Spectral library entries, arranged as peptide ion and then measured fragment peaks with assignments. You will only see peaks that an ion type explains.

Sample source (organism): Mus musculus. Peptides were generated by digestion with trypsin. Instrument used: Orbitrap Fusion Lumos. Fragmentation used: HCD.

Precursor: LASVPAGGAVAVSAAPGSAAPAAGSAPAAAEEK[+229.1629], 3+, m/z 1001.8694
[141.102:12] = internal PA-CO
[155.081:5] = internal PG
[169.097:18] = internal PA
[185.128:4] = b(2)
[224.103:14] = internal PGS-H2O
[226.119:4] = internal PAG
[230.170:14] = intact tag
[240.134:23] = internal AAP
[242.113:9] = internal PGS
[254.150:13] = b(3)-H2O
[272.161:6] = b(3)
[283.140:4] = internal PAGG
[297.156:6] = internal AAPG
[311.172:6] = internal AAPA
[313.151:9] = internal APGS
[353.219:6] = b(4)-H2O
[354.178:13] = internal PAGGA
[376.276:17] = y(1)
[384.188:15] = internal PGSAA
[453.246:16] = internal PAGGAV
[455.225:5] = internal PAAGSA
[472.767:4] = y(7)²⁺
[505.319:18] = y(2)
[634.361:17] = y(3)
[705.398:22] = y(4)
[776.435:20] = y(5)
[805.457:3] = b(10)-H2O
[847.473:9] = y(6)
[876.493:3] = b(11)-H2O
[894.505:4] = b(11)
[926.514:4] = y(7)-H2O
[944.524:100] = y(7)
[1015.561:14] = y(8)
[1102.593:10] = y(9)
[1159.615:24] = y(10)
[1204.668:4] = b(15)-H2O
[1230.653:10] = y(11)
[1301.689:5] = y(12)
[1398.741:29] = y(13)
Match confidence: firm, 99%

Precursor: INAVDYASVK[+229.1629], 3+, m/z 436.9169
[136.076:33] = Imm-Y
[143.118:5] = internal AV-CO
[158.092:8] = internal NA-CO
[159.113:15] = internal SV-CO
[171.113:3] = internal AV
[186.087:10] = internal NA
[187.108:2] = internal SV
[200.139:2] = a(2)
[211.108:4] = b(2)-NH3
[215.103:2] = internal VD
[228.134:21] = b(2)
[230.170:16] = intact tag
[235.108:2] = internal YA
[251.103:11] = internal DY-CO
[279.098:6] = internal DY
[285.156:6] = internal NAV
[286.140:6] = internal AVD
[299.171:16] = b(3)
[350.135:3] = internal DYA
[359.250:3] = y(1)-NH3
[376.276:100] = y(1)
[378.166:2] = internal VDY
[400.183:6] = internal NAVD
[475.344:28] = y(2)
[496.240:2] = b(5)-NH3
[513.267:4] = b(5)
[544.365:3] = y(3)-H2O
[562.376:45] = y(3)
[615.402:7] = y(4)-H2O
[633.413:6] = y(4)
[778.465:2] = y(5)-H2O
[893.491:3] = y(6)-H2O
[911.501:2] = y(6)
Match confidence: firm, 99%

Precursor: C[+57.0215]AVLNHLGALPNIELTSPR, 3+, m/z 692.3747
[175.119:20] = y(1)
[204.080:43] = a(2)
[232.075:36] = b(2)
[255.145:37] = y(2)-NH3
[331.144:29] = b(3)
[365.193:15] = internal LNH
[460.252:51] = y(4)
[573.336:78] = y(5)
[695.330:34] = b(6)
[702.378:79] = y(6)
[808.414:31] = b(7)
[815.462:53] = y(7)
[848.409:16] = b(8)-NH3
[865.436:32] = b(8)
[912.479:15] = y(8)-NH3
[919.446:20] = b(9)-NH3
[929.505:43] = y(8)
[936.472:73] = b(9)
[1026.558:100] = y(9)
[1049.557:43] = b(10)
[1267.701:39] = y(12)
Match confidence: firm, 99%